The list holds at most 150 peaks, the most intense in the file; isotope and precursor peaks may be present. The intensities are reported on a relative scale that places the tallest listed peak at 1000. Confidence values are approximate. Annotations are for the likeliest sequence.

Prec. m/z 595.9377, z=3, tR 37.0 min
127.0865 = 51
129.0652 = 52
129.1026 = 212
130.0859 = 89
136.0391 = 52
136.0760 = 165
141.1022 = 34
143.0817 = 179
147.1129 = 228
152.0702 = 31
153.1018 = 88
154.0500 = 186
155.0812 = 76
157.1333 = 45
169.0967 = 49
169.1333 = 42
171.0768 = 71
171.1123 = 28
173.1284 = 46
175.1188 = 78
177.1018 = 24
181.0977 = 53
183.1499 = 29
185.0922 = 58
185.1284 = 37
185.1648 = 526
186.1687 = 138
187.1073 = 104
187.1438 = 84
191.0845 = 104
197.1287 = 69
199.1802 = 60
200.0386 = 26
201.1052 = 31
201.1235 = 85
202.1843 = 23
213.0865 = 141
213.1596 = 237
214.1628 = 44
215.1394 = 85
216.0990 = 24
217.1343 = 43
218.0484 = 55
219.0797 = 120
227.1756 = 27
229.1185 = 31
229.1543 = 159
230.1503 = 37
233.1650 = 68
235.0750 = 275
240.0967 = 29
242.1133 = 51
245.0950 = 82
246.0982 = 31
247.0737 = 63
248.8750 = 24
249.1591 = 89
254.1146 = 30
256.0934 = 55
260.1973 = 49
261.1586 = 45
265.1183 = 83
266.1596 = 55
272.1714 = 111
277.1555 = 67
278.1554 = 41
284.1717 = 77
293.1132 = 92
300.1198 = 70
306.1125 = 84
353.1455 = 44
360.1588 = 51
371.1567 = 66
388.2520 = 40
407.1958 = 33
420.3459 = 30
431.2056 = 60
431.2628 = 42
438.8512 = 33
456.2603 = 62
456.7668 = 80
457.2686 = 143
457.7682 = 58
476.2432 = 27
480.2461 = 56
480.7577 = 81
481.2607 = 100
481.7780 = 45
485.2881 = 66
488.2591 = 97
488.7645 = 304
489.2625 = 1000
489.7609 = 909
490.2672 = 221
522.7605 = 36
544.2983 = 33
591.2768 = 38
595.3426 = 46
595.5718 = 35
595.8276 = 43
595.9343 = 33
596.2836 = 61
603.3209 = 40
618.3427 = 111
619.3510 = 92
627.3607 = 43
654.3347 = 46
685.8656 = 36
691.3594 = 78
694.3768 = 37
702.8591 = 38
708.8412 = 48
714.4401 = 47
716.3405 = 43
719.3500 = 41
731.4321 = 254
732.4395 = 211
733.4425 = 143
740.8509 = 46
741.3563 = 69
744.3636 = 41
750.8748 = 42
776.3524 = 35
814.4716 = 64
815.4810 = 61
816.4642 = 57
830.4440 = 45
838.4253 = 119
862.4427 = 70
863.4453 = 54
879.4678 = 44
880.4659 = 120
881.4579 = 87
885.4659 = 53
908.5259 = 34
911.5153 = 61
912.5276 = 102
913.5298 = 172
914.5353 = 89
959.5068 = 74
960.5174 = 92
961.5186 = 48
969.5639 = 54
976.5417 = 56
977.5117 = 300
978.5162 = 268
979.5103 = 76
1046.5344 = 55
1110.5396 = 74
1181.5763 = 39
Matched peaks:
* 147.1129 = y1
* 284.1717 = y2
* 431.2056 = y3
* 691.3594 = y5
* 838.4253 = y6
* 1110.5396 = y9
* 1181.5763 = y10
* 740.8509 = y13++
* 235.0750 = b2
* 306.1125 = b3
* 129.1026 = y1-H2O
* 130.0859 = y1-NH3
* 266.1596 = y2-H2O
* 627.3607 = y5-CH4SO
* 1046.5344 = y9-CH4SO
* 171.0768 = b2-CH4SO
* 242.1133 = b3-CH4SO
* 595.9343 = p+++
* 741.3563 = y13++ 13C
Sequence: SM(+15.99)APDSAGSQFFIM(+15.99)HK
Chance of being right: 0.90
Formula: C77H116N20O25S2
Theoretical neutral mass: 1784.7862 Da
Error: +2.8 ppm
Matched intensity: 13%
Backbone bonds with an ion: 9 of 15
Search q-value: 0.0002
From protein: Peptidyl-prolyl cis-trans isomerase (ANACAC_00836, B0MBA9)
Protein positions: 97-112
Taxon: Anaerostipes caccae
Neutral mass: 1784.791 Da
Order not fixed by the main ion series: S1-M2, P4-S6, G8-Q10, F12-I13

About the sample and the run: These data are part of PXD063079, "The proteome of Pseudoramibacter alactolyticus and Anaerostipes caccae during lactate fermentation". The study's record names Anaerostipes caccae and Pseudoramibacter alactolyticus. Conditions of this sample: material: cells; time: mid-exponential phase. Protein digestion was performed with trypsin. The measurements used Q Exactive as the mass spectrometer and HCD for fragmentation.